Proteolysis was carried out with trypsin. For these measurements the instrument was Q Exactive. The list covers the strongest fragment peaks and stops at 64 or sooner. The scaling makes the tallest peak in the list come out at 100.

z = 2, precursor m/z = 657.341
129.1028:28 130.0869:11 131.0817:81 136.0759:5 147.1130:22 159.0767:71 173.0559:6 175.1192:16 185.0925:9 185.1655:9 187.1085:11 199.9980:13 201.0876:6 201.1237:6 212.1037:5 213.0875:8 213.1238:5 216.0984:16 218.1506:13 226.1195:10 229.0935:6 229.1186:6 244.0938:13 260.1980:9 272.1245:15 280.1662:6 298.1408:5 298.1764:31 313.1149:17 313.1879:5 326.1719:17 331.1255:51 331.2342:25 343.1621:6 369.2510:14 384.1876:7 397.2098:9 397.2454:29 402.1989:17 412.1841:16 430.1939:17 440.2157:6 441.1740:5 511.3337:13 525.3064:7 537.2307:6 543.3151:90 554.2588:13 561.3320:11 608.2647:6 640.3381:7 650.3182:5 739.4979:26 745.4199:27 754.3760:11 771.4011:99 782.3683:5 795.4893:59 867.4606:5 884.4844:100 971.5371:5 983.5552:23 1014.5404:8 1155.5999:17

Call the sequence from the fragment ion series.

With a charge of 2+, the precursor at m/z 657.341 amounts to 1312.667 Da as a neutral molecule.

y series, C-terminal residue first, counted from water plus a proton (19.018):
y1 147.1130: +128.0952 = K
y2 218.1506: +71.0376 = A
y3 331.2342: +113.0836 = L/I
y5 543.3151: +212.0809 = a mass that would fit D + P
y7 771.4011: +228.0860 = a mass that would fit M + P, or N + N
y8 884.4844: +113.0833 = L/I
y9 983.5552: +99.0708 = V
y11 1155.5999: +172.0447 = a mass that would fit D + G
MH+ minus the last y ion: 158.07 = a mass that would fit A + S, or G + T

b series | from N-terminus | start H+ (1.007):
b2 159.0767: +158.0694 = a mass that would fit A + S, or G + T
b3 216.0984: +57.0217 = G
b4 331.1255: +115.0271 = D
b5 430.1939: +99.0684 = V

Partial sequence: <158.0694>GDVL<228.0860><212.0809>LAK. L = Leu or Ile.

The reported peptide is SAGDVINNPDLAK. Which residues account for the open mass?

- SA: calculated 158.069, observed 158.0694
- NN: calculated 228.086, observed 228.0860
- PD: calculated 212.080, observed 212.0809
Its calculated mass is 1312.662 Da, and the precursor gives 1312.667.

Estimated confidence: 99%
Fragment annotation: y1-H2O 129.1028, y1-NH3 130.0869, a2 131.0817, y1 147.1130, b2 159.0767, internal GD 173.0559, internal PD-CO 185.0925, y2-NH3 201.1237, internal NP 212.1037, internal PD 213.0875, b3 216.0984, y2 218.1506, internal NN 229.0935, internal DL 229.1186, internal AGD 244.0938, internal GDV 272.1245, b4-H2O 313.1149, internal PDL 326.1719, b4 331.1255, y3 331.2342, internal AGDV 343.1621, internal PDLA 397.2098, a5 402.1989, b5-H2O 412.1841, b5 430.1939, internal NPDL 440.2157, internal NNPD 441.1740, y5-H2O 525.3064, y5 543.3151, y7-NH3 754.3760, y7 771.4011, y8-NH3 867.4606, y8 884.4844, y9 983.5552, y11 1155.5999